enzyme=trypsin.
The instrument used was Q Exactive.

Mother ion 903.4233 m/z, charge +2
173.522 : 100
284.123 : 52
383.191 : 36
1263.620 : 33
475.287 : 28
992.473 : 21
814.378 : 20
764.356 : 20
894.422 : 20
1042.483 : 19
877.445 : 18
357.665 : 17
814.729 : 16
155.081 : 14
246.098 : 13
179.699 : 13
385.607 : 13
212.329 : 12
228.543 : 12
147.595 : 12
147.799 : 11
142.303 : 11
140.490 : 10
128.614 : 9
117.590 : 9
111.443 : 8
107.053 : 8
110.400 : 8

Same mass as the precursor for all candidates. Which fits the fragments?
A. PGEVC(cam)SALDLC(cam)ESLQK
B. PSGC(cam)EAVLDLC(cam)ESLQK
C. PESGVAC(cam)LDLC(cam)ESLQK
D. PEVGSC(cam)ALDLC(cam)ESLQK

A

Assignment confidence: firm
Peak identities: 155.081 b2; 284.123 b3; 383.191 b4; 475.287 y4; 764.356 y6; 814.378 b8; 877.445 y7; 894.422 precursor-H2O²⁺; 992.473 y8; 1042.483 b10; 1263.620 y11